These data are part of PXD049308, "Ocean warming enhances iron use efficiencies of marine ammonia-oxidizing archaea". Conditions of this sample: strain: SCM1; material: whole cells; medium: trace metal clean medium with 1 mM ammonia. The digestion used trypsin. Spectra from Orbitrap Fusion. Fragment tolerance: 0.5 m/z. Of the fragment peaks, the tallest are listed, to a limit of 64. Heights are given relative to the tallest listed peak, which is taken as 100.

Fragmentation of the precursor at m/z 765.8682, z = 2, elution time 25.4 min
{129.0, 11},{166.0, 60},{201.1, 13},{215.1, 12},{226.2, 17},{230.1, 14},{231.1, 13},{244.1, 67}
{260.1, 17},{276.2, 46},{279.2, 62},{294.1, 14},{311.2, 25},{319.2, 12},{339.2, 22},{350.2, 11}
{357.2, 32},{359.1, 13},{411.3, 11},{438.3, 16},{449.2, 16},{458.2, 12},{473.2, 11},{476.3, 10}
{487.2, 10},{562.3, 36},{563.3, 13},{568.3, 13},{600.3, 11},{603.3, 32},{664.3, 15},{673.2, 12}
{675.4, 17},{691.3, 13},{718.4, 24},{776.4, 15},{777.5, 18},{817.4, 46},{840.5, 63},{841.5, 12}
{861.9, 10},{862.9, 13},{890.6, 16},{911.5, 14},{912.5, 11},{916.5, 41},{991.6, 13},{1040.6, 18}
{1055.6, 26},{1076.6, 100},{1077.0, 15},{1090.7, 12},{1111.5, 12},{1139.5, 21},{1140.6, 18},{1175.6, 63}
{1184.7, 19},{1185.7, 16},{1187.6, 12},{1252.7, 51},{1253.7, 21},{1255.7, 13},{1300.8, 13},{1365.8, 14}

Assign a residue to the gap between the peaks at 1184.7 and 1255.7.
That is a gap of 71.0, so it matches alanine (A) (residue mass 71.0).

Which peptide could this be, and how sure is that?
AGFAESQPHDVLLM[Oxidation] - confident, 99%

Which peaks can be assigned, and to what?
166.0: y1
279.2: y2
840.5: y7
1055.6: y9
1184.7: y10
1255.7: y11
129.0: b2
276.2: b3
476.3: b5
563.3: b6
691.3: b7
1040.6: b10
1139.5: b11
1252.7: b12
1365.8: b13
458.2: b5-18
319.2: a4
841.5: y7 13C
1140.6: b11 13C
1185.7: y10 13C
1253.7: b12 13C

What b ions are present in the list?
b2, b3, b5, b6, b7, b10, b11, b12 and b13.